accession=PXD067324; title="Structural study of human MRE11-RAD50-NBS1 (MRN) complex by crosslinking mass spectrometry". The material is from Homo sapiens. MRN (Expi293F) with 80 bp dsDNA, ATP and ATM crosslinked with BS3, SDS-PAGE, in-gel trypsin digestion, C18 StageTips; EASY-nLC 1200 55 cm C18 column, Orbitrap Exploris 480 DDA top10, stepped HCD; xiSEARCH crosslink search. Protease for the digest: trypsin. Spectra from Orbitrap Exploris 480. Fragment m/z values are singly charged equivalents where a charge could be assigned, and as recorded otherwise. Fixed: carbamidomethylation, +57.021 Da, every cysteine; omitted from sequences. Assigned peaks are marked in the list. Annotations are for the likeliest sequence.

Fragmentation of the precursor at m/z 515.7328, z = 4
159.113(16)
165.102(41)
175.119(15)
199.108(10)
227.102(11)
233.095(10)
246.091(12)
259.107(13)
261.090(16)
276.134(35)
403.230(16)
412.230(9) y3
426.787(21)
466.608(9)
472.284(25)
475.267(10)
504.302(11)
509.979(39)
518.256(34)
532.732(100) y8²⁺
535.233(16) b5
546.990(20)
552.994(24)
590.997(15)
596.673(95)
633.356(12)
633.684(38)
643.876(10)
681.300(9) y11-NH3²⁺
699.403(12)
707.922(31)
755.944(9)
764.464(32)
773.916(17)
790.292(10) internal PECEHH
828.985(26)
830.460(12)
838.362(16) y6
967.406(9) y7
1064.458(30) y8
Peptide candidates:
  AAMNFFQSVPECEHHQK 90%
Modified residues: only the fixed ones; Molecular formula: C89H130N26O27S2; Cleavages seen: 5 of 16; Source protein: Serine-protein kinase ATM (ATM, Q13315); Species: Homo sapiens; Measured neutral mass: 2058.902 Da